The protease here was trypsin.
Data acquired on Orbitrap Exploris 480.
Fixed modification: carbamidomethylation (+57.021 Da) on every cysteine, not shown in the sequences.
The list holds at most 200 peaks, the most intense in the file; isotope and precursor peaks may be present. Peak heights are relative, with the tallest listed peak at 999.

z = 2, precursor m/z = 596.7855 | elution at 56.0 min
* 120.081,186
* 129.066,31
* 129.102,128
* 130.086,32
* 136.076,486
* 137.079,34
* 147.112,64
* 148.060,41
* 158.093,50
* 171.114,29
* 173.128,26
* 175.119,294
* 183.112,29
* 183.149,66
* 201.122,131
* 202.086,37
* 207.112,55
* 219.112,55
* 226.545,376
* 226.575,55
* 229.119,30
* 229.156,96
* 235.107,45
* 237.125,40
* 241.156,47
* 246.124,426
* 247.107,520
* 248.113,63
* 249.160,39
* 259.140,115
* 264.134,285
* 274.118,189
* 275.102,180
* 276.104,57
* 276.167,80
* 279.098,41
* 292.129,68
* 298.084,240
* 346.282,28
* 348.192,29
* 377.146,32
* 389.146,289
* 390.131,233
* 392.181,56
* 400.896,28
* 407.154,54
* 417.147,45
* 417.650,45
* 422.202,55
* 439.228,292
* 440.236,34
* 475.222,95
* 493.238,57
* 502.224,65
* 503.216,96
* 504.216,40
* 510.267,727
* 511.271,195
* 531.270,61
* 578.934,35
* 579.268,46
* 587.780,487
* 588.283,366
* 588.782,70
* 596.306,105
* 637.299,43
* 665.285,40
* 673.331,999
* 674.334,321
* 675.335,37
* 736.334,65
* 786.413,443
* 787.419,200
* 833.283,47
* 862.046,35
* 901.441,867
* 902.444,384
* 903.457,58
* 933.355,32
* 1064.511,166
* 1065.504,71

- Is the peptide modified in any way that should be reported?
  No reportable modification.

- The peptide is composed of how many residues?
  Its length is 9 residues.

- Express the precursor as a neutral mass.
  1191.556 Da, i.e. (m/z − 1.00728) × 2.

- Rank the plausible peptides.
  QYDLYAYTR (99%)

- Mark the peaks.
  [(136.076, "Y immonium"), (137.079, "Y immonium 13C"), (158.093, "y1-NH3"), (175.119, "y1"), (201.122, "DL-CO internal"), (207.112, "YA-CO internal"), (229.119, "DL internal"), (235.107, "YA internal"), (259.140, "y2-NH3"), (264.134, "a2"), (274.118, "b2-H2O"), (275.102, "b2-NH3"), (276.104, "b2-NH3 13C"), (276.167, "y2"), (279.098, "YD internal"), (292.129, "b2"), (348.192, "LYA internal"), (389.146, "b3-H2O"), (390.131, "b3-NH3"), (392.181, "YDL internal"), (407.154, "b3"), (422.202, "y3-NH3"), (439.228, "y3"), (440.236, "y3 13C"), (493.238, "y4-NH3"), (502.224, "b4-H2O"), (503.216, "b4-NH3"), (504.216, "b4-NH3 13C"), (510.267, "y4"), (511.271, "y4 13C"), (587.780, "parent-H2O 2+"), (588.283, "parent-H2O 2+ 13C"), (588.782, "parent-H2O 2+ 13C2"), (673.331, "y5"), (674.334, "y5 13C"), (675.335, "y5 13C2"), (736.334, "b6-H2O"), (786.413, "y6"), (787.419, "y6 13C"), (901.441, "y7"), (902.444, "y7 13C"), (1064.511, "y8")]

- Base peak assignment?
  Assignment for m/z 673.331: y5, i.e. the last 5 residues (YAYTR), charge 1+.

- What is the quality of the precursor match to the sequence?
  With a calculated m/z of 596.7853, the error comes to +0.3 ppm.